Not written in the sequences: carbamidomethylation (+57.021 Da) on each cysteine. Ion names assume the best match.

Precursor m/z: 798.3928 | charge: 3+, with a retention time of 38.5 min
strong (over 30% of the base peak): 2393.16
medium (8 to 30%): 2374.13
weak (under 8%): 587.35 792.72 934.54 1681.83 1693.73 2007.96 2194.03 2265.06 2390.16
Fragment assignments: 587.35: y5 | 792.72: precursor-NH3^3+ | 934.54: y8 | 1681.83: y15 | 1693.73: b15 | 2007.96: y17 | 2194.03: y19 | 2265.06: y20 | 2393.16: precursor
Shortlist:
- KAADYYDEAFGNNPHILTPTR (strong)
Calculated monoisotopic mass: 2392.1448 Da | Error: +4.9 ppm | Cleavages seen: 7 of 20 | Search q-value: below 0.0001 | Protein match: DegT/DnrJ/EryC1/StrS family aminotransferase (D1632_09295, A0A3M7LB74) | Position in protein: 261-281 | Protein's organism: Chryseobacterium nematophagum | Precursor neutral mass: 2392.157 Da | Stretches of unproven order: A3-D4, D7-N13, P14-H15, L17-R21

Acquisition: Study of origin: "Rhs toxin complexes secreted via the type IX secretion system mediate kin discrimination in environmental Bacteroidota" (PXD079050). Sample source (organism): Chryseobacterium nematophagum. Recorded for this sample: material: culture supernatant (secreted proteins); time: overnight culture; extract: TCA precipitation. The protease here was trypsin. Run on timsTOF HT.